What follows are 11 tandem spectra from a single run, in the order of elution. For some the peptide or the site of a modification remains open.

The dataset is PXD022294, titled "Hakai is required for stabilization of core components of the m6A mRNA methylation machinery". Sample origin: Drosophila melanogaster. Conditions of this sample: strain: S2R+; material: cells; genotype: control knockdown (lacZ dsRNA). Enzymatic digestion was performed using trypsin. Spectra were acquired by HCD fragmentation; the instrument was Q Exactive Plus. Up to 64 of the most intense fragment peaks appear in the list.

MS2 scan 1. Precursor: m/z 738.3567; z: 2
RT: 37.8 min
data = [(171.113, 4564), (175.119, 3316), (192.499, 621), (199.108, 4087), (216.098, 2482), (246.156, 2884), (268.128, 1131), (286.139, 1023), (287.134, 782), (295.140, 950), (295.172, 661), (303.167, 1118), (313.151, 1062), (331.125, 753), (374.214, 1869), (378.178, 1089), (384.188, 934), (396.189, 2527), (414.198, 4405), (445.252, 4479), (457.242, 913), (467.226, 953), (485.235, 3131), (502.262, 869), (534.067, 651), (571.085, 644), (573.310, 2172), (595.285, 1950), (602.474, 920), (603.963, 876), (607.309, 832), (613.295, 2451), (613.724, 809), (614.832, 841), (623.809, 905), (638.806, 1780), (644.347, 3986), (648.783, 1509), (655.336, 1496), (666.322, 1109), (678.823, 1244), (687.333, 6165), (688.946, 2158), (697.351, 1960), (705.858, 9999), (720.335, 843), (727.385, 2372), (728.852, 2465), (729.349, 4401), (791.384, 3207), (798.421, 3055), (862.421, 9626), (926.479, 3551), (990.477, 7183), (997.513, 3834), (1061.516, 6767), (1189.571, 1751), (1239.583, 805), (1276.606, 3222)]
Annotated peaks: y(1) at 175.119 | y(2) at 246.156 | y(3) at 374.214 | y(4) at 445.252 | y(5) at 573.310 | y(6) at 644.347 | y(7) at 791.384 | y(8) at 862.421 | y(9) at 990.477 | y(10) at 1061.516 | y(11) at 1189.571 | y(11) 2+ at 595.285 | y(12) at 1276.606 | y(12) 2+ at 638.806 | y(13) 2+ at 687.333 | b(2) at 199.108 | b(3) at 286.139 | b(4) at 414.198 | b(5) at 485.235 | b(6) at 613.295 | y(7)-CH4SO at 727.385 | y(8)-CH4SO at 798.421 | y(9)-CH4SO at 926.479 | y(10)-CH4SO at 997.513 | y(13)-CH4SO 2+ at 655.336 | y(13)-NH3 2+ at 678.823 | b(3)-H2O at 268.128 | b(5)-H2O at 467.226 | b(7)-H2O at 666.322 | a(2) at 171.113 | a(5) at 457.242 | prec-CH4SO 2+ at 705.858 | prec-H2O 2+ at 728.852 | prec-NH3 2+ at 729.349 | int. SQ at 216.098 | int. SQA at 287.134 | int. PSQ-H2O at 295.140 | int. PSQ at 313.151 | int. PSQA at 384.188
Best match: TPSQAQAM[Oxidation]AQAQAR at M+1 (confident)
Chemical formula: C58H99N21O22S; Calculated mass: 1473.6994 Da

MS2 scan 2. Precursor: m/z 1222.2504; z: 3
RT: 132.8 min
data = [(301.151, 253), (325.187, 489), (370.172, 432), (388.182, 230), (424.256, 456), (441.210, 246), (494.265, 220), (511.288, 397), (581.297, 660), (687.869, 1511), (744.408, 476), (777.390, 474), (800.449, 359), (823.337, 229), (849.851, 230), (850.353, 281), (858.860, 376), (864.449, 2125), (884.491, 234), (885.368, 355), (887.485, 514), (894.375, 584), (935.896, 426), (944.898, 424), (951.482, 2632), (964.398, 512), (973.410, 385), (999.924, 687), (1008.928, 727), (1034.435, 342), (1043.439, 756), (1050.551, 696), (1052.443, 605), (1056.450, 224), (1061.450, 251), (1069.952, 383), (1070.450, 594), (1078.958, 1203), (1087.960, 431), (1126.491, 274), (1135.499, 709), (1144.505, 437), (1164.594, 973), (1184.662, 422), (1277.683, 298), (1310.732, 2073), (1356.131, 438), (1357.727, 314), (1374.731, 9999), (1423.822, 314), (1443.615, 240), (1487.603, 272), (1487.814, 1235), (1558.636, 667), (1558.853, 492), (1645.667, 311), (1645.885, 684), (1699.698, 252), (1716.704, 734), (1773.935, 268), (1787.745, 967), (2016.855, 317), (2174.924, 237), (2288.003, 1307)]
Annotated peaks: y(4) at 494.265 | y(5) at 581.297 | y(8) at 864.449 | y(9) at 951.482 | y(10) at 1050.551 | y(11) at 1164.594 | y(12) at 1277.683 | y(13) at 1374.731 | y(13) 2+ at 687.869 | y(14) at 1487.814 | y(14) 2+ at 744.408 | y(15) at 1558.853 | y(16) at 1645.885 | y(18) at 1773.935 | b(4) at 301.151 | b(5) at 388.182 | b(17) at 1443.615 | b(18) at 1558.636 | b(19) at 1645.667 | b(19) 2+ at 823.337 | b(20) at 1716.704 | b(20) 2+ at 858.860 | b(21) at 1787.745 | b(21) 2+ at 894.375 | b(22) 2+ at 944.898 | b(23) 2+ at 973.410 | b(24) at 2016.855 | b(24) 2+ at 1008.928 | b(25) 2+ at 1052.443 | b(26) at 2174.924 | b(26) 2+ at 1087.960 | b(27) at 2288.003 | b(27) 2+ at 1144.505 | b(31) 2+ at 1356.131 | y(8)-CH4SO at 800.449 | y(9)-CH4SO at 887.485 | y(13)-CH4SO at 1310.732 | y(14)-CH4SO at 1423.822 | b(5)-H2O at 370.172 | b(20)-H2O 2+ at 849.851 | b(21)-H2O 2+ at 885.368 | b(22)-H2O 2+ at 935.896 | b(23)-H2O 2+ at 964.398 | b(24)-H2O 2+ at 999.924 | b(25)-H2O 2+ at 1043.439 | b(26)-H2O 2+ at 1078.958 | b(27)-H2O 2+ at 1135.499 | int. PLN at 325.187 | int. PLNV at 424.256 | int. PLNVS at 511.288 | b(20)-H2O 2+ isotope at 850.353
Best match: SAAASGGGAAEHSSSSQDSAATGASALPLNVSPSVSM[Oxidation]VTK at M+3 (confident)
Chemical formula: C148H245N45O61S; Calculated mass: 3660.7173 Da

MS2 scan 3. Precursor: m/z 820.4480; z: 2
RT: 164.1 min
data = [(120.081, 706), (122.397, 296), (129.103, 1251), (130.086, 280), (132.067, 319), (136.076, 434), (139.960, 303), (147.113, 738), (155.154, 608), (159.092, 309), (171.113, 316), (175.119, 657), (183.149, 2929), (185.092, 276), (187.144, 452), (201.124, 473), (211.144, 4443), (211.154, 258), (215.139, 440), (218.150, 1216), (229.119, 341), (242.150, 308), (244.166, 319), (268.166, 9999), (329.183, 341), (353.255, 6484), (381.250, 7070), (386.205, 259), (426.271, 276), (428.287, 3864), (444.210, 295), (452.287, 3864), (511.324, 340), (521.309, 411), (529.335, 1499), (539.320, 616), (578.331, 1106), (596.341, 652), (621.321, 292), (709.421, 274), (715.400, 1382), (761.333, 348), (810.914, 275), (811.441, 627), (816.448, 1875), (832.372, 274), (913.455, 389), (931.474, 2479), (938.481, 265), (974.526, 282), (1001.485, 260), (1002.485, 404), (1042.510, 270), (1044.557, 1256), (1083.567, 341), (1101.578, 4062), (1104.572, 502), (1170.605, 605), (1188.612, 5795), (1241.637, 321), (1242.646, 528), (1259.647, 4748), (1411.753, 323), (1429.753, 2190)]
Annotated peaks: y(1) at 147.113 | y(2) at 218.150 | y(4) at 428.287 | y(5) at 529.335 | y(7) at 715.400 | y(8) at 816.448 | y(9) at 931.474 | y(10) at 1044.557 | y(11) at 1101.578 | y(12) at 1188.612 | y(13) at 1259.647 | y(15) at 1429.753 | b(2) at 211.144 | b(3) at 268.166 | b(4) at 381.250 | b(5) at 452.287 | b(6) at 539.320 | b(7) at 596.341 | b(8) at 709.421 | y(1)-H2O at 129.103 | y(1)-NH3 at 130.086 | y(2)-NH3 at 201.124 | y(5)-H2O at 511.324 | y(9)-H2O at 913.455 | y(11)-H2O at 1083.567 | y(12)-H2O at 1170.605 | y(13)-H2O at 1241.637 | y(13)-H2O 2+ at 621.321 | y(15)-H2O at 1411.753 | b(6)-H2O at 521.309 | b(7)-H2O at 578.331 | a(2) at 183.149 | a(4) at 353.255 | prec-H2O 2+ at 811.441 | int. GL at 171.113 | int. LD at 229.119 | int. AGL at 242.150 | int. GLAS at 329.183
Best match: [Delta:H(2)C(2)]-IAGLASGLDTGETPIAK (probable)
Calculated mass: 1638.8829 Da; Precursor mass error: -0.9 ppm

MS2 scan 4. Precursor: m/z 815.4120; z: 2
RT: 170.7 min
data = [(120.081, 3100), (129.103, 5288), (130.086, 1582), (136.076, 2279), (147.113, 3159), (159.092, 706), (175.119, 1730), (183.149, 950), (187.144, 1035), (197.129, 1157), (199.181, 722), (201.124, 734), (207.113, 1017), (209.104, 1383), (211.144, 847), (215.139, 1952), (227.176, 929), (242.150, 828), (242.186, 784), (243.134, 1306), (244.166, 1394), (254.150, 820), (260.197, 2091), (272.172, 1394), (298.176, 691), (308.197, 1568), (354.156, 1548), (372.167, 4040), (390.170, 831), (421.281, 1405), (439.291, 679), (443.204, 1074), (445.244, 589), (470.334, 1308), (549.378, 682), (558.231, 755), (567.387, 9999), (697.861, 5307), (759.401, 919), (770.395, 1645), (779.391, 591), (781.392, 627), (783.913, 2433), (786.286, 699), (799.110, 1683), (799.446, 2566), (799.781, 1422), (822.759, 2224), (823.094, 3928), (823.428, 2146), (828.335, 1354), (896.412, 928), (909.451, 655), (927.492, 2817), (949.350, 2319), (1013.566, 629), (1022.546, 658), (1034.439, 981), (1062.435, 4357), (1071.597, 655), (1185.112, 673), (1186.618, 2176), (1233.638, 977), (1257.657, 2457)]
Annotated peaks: y(1) at 147.113 | y(2) at 260.197 | y(4) at 470.334 | y(5) at 567.387 | y(8) at 1071.597 | y(9) at 1186.618 | y(10) at 1257.657 | y(11) 2+ at 697.861 | y(12) 2+ at 779.391 | b(3) at 372.167 | b(4) at 443.204 | b(5) at 558.231 | b(6) at 786.286 | b(7) at 949.350 | b(8) at 1062.435 | y(1)-H2O at 129.103 | y(1)-NH3 at 130.086 | y(2)-H2O at 242.186 | b(3)-H2O at 354.156 | a(2) at 207.113 | a(8) at 1034.439 | int. IP-CO at 183.149 | int. LL-CO at 199.181 | int. HA at 209.104 | int. IP at 211.144 | int. LL at 227.176 | int. IPP at 308.197 | int. IPPL at 421.281 | imm Y at 136.076
Best match: AYHADC[Nethylmaleimide]YIPPLLK at M+1 (confident)
Chemical formula: C77H113N17O20S; Calculated mass: 1627.8069 Da

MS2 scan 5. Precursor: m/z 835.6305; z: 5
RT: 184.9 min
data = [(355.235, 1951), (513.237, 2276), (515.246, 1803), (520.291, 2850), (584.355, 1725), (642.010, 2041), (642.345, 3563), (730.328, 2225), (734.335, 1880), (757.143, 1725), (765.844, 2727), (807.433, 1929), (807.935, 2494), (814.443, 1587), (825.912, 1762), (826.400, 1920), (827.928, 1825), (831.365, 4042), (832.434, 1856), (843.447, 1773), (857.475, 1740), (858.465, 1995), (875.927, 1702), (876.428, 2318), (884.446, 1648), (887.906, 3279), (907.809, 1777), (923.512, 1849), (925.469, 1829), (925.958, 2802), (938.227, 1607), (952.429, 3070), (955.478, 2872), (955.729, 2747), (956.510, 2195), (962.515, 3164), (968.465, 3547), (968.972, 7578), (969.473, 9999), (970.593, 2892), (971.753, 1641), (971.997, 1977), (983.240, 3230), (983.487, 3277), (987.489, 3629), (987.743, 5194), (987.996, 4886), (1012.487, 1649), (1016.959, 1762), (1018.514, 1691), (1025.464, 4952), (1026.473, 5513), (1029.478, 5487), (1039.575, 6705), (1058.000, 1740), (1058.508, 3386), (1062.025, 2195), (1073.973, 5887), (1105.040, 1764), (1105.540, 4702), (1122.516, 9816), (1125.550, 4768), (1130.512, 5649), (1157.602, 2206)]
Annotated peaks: y(7) at 843.447 | y(9) at 1039.575 | y(9) 2+ at 520.291 | y(14) 2+ at 807.433 | y(17) 2+ at 962.515 | y(17) 3+ at 642.010 | b(3) at 355.235 | y(17) 3+ isotope at 642.345 | y(14) 2+ isotope at 807.935
Best match: IIQAMVN[Deamidated]GQRPNDIHVEFNAPNVM[Oxidation]SINLPVHVMTTVR at M+2 (unlikely) / IIQAMVNGQRPNDIHVEFN[Deamidated]APNVM[Oxidation]SINLPVHVMTTVR at M+2 (unlikely)

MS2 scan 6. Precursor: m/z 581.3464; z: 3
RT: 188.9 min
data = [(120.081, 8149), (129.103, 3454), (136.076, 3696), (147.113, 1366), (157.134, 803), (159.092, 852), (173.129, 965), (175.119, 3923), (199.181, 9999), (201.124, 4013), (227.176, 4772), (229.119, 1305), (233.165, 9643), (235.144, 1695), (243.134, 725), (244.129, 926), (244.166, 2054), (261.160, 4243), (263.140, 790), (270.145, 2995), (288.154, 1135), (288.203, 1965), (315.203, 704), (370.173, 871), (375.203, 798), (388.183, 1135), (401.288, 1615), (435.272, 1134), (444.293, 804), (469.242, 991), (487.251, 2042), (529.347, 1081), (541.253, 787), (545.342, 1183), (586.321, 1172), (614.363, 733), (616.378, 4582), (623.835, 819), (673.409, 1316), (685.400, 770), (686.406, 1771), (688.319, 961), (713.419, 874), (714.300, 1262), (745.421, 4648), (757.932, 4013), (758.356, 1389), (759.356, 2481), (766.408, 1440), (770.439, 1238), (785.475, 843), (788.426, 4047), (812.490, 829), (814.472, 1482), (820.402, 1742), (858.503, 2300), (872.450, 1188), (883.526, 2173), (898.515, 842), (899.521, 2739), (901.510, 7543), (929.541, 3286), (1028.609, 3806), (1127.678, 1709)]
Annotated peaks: y(1) at 175.119 | y(2) at 288.203 | y(3) at 401.288 | y(4) at 529.347 | y(5) at 616.378 | y(6) at 745.421 | y(7) at 858.503 | y(8) at 929.541 | y(9) at 1028.609 | y(10) at 1127.678 | y(14) 2+ at 757.932 | y(15) 2+ at 814.472 | b(2) at 227.176 | b(7) at 713.419 | b(8) at 812.490 | b(9) at 883.526 | a(2) at 199.181 | int. GSDK at 388.183
Best match: LLGSDKVVALESQLLR at M+1 (confident)
Chemical formula: C77H137N21O24; Calculated mass: 1740.0145 Da

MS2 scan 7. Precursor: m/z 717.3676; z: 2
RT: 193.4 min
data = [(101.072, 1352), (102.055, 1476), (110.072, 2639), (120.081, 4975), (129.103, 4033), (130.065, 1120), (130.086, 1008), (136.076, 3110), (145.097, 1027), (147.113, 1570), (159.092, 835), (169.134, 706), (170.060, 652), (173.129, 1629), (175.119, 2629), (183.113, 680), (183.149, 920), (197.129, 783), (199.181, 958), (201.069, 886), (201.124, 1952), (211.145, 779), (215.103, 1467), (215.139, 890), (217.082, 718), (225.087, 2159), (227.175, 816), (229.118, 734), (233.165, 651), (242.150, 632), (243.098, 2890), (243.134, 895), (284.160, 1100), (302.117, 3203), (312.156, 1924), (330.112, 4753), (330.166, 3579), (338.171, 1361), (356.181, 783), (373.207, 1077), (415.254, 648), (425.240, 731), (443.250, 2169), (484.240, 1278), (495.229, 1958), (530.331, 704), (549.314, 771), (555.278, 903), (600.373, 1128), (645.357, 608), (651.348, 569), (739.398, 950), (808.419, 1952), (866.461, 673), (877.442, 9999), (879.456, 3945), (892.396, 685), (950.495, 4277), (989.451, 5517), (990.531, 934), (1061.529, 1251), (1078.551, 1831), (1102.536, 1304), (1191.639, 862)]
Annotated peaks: y(1) at 175.119 | y(4) at 530.331 | y(5) at 645.357 | y(6) at 808.419 | y(7) at 879.456 | y(8) at 950.495 | y(9) at 1078.551 | y(10) at 1191.639 | b(2) at 243.098 | b(3) at 356.181 | b(4) at 484.240 | b(5) at 555.278 | y(9)-NH3 at 1061.529 | b(2)-H2O at 225.087 | b(3)-H2O at 338.171 | a(2) at 215.103 | imm Q at 101.072 | imm E at 102.055 | imm Y at 136.076
Best match: [Delta:H(2)C(2)]-ESLQAAYDELLR (probable)
Calculated mass: 1432.7198 Da; Precursor mass error: +0.6 ppm

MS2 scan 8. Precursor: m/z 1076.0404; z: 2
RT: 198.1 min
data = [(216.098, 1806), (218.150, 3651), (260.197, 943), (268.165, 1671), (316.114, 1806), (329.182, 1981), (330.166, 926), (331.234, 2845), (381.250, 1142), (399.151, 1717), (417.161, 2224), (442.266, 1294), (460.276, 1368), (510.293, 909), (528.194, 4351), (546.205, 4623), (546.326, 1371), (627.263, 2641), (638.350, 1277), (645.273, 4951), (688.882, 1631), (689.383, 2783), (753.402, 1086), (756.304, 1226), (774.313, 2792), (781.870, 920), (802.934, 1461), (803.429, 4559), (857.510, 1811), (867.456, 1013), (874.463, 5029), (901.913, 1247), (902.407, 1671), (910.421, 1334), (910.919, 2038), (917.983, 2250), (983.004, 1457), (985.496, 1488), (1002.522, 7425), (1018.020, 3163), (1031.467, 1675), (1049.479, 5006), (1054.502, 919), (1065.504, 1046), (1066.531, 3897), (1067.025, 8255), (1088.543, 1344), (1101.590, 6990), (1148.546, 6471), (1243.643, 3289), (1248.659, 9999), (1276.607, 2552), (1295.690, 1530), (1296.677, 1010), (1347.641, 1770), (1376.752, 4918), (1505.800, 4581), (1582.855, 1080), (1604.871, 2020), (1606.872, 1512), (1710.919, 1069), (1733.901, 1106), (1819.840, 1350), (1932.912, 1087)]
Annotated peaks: y(2) at 218.150 | y(3) at 331.234 | y(4) at 460.276 | y(6) at 689.383 | y(7) at 803.429 | y(8) at 874.463 | y(9) at 1002.522 | y(10) at 1101.590 | y(11) at 1248.659 | y(12) at 1376.752 | y(12) 2+ at 688.882 | y(13) at 1505.800 | y(13) 2+ at 753.402 | y(14) at 1604.871 | y(14) 2+ at 802.934 | y(15) at 1733.901 | y(15) 2+ at 867.456 | y(16) 2+ at 917.983 | y(18) 2+ at 1018.020 | b(3) at 316.114 | b(4) at 417.161 | b(5) at 546.205 | b(6) at 645.273 | b(7) at 774.313 | b(8) at 902.407 | b(9) at 1049.479 | b(10) at 1148.546 | b(11) at 1276.607 | b(12) at 1347.641 | b(14) 2+ at 781.870 | b(16) at 1819.840 | b(16) 2+ at 910.421 | b(17) at 1932.912 | y(4)-H2O at 442.266 | y(9)-NH3 at 985.496 | b(4)-H2O at 399.151 | b(5)-H2O at 528.194 | b(6)-H2O at 627.263 | b(7)-H2O at 756.304 | b(9)-H2O at 1031.467 | b(16)-NH3 2+ at 901.913 | prec-H2O 2+ at 1066.531 | prec-NH3 2+ at 1067.025 | int. NT at 216.098 | int. TEV at 330.166 | b(16) 2+ isotope at 910.919
Best match: DAETEVEKFVQANTQELAK at M+1 (confident)
Chemical formula: C92H148N24O35; Calculated mass: 2149.0539 Da

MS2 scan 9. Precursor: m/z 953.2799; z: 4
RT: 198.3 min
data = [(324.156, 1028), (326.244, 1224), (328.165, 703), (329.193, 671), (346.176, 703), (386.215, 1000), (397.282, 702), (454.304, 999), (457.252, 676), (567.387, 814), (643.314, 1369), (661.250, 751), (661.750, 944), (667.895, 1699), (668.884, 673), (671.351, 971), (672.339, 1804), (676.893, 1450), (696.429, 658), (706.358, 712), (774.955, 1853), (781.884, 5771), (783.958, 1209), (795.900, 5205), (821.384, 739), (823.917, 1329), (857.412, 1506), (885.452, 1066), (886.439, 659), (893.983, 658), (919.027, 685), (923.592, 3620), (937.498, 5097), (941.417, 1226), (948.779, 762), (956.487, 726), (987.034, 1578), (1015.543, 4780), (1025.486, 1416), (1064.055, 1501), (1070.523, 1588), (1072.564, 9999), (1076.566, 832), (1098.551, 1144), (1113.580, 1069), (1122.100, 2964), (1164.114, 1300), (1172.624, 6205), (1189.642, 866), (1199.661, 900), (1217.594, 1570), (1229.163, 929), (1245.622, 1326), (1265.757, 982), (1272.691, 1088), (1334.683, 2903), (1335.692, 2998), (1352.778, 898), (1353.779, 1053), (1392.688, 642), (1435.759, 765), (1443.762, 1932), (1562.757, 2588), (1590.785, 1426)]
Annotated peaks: y(9) at 1076.566 | y(10) at 1189.642 | y(15) 2+ at 893.983 | y(16) 2+ at 937.498 | y(17) 2+ at 987.034 | y(18) 2+ at 1015.543 | y(19) 2+ at 1072.564 | y(20) 2+ at 1122.100 | y(21) 2+ at 1172.624 | y(22) 2+ at 1229.163 | y(23) 2+ at 1272.691 | y(27) 2+ at 1443.762 | y(34) 3+ at 1199.661 | b(3) at 326.244 | b(4) at 397.282 | b(5) at 454.304 | b(6) at 567.387 | b(7) at 696.429 | b(9) at 923.592 | b(13) at 1265.757 | b(14) at 1352.778 | b(14) 2+ at 676.893 | b(16) 2+ at 783.958 | b(19) 2+ at 919.027 | y(19)-NH3 2+ at 1064.055 | y(20)-NH3 2+ at 1113.580 | y(21)-NH3 2+ at 1164.114 | b(14)-H2O 2+ at 667.895 | b(16)-H2O 2+ at 774.955 | prec-NH3 4+ at 948.779 | b(14) isotope at 1353.779
Best match: IVIAGLEKVPSSASITVNGVSQQLEVLHHDNTVVVR at M+1 (confident)
Chemical formula: C167H282N48O53; Calculated mass: 3808.0847 Da

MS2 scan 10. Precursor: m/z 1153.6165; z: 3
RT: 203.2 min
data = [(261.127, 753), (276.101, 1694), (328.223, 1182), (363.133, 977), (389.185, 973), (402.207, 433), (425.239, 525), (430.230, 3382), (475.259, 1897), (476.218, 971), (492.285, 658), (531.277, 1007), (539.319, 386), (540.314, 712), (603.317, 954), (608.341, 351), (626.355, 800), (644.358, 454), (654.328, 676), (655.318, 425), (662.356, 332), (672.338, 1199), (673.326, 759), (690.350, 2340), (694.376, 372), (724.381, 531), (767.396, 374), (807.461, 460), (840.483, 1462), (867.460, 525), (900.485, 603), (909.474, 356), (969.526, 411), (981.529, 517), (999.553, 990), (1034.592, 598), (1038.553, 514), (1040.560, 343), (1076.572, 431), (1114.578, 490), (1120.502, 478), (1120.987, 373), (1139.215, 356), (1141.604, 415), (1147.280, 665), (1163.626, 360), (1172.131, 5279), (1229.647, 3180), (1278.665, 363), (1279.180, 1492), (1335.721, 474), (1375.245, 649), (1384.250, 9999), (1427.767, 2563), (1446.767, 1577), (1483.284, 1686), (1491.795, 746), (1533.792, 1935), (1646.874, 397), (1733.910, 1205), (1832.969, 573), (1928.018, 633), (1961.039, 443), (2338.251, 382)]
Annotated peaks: y(4) at 430.230 | y(5) at 531.277 | y(6) at 644.358 | y(8) at 840.483 | y(9) at 969.526 | y(10) at 1040.560 | y(11) at 1141.604 | y(12) at 1278.665 | y(14) at 1446.767 | y(15) at 1533.792 | y(15) 2+ at 767.396 | y(16) at 1646.874 | y(17) at 1733.910 | y(17) 2+ at 867.460 | y(18) at 1832.969 | y(19) at 1961.039 | y(23) 2+ at 1172.131 | y(24) 2+ at 1229.647 | y(25) 2+ at 1279.180 | y(26) 2+ at 1335.721 | y(27) 2+ at 1384.250 | y(28) 2+ at 1427.767 | y(29) 2+ at 1491.795 | b(3) at 328.223 | b(4) at 475.259 | b(5) at 603.317 | b(6) at 690.350 | b(8) at 900.485 | b(9) at 999.553 | b(10) at 1114.578 | y(6)-H2O at 626.355 | y(23)-NH3 2+ at 1163.626 | y(27)-H2O 2+ at 1375.245 | y(29)-NH3 2+ at 1483.284 | b(5)-CH4SO at 539.319 | b(6)-H2O at 672.338 | b(6)-NH3 at 673.326 | a(6) at 662.356 | prec-NH3 3+ at 1147.280 | int. LM[Oxidation] at 261.127 | int. M[Oxidation]Q at 276.101 | int. M[Oxidation]QS at 363.133 | int. LM[Oxidation]Q at 389.185 | int. PLVD at 425.239 | int. LM[Oxidation]QS at 476.218
Best match: TLLM[Oxidation]QSPLVDPTAIQVSISPAHTAEPVLTPGEK at M+2 (confident)
Chemical formula: C153H254N38O50S; Calculated mass: 3455.8222 Da

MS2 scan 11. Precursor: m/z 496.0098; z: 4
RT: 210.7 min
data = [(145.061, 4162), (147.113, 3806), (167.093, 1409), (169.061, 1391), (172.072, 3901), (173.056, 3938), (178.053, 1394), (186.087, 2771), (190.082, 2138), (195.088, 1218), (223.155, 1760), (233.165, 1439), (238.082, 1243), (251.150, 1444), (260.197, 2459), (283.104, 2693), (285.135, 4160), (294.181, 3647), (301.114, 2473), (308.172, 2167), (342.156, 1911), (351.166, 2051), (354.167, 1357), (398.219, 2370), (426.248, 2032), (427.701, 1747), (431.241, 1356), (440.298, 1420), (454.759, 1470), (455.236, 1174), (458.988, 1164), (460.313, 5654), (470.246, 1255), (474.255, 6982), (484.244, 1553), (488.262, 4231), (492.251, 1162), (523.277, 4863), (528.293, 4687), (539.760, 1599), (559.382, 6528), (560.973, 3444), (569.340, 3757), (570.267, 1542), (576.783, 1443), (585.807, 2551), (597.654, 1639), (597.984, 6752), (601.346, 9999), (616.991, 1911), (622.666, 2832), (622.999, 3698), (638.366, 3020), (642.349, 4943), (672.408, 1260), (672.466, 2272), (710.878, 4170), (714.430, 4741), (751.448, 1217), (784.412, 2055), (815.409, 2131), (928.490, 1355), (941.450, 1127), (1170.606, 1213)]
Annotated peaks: y(1) at 147.113 | y(2) at 294.181 | y(3) at 431.241 | y(4) at 488.262 | y(5) at 601.346 | y(6) at 714.430 | y(7) 2+ at 426.248 | y(8) 2+ at 454.759 | y(9) 2+ at 528.293 | y(10) at 1170.606 | y(10) 2+ at 585.807 | y(11) 2+ at 642.349 | y(12) 2+ at 710.878 | y(12) 3+ at 474.255 | y(13) 2+ at 784.412 | y(13) 3+ at 523.277 | y(14) 3+ at 560.973 | y(16) 3+ at 622.666 | b(2) at 173.056 | b(3) at 301.114 | b(3)-H2O at 283.104 | a(2) at 145.061 | int. GH-CO at 167.093 | int. GQ at 186.087 | int. GH at 195.088 | int. HI-CO at 223.155 | int. HI at 251.150 | int. FH at 285.135 | int. GHI at 308.172 | int. FGH at 342.156 | int. LFH at 398.219 | y(16) 3+ isotope at 622.999
Best match: N[Deamidated]GQLFHIDFGHILGHFK (likely) / NGQ[Deamidated]LFHIDFGHILGHFK (unlikely)
Localization is not certain.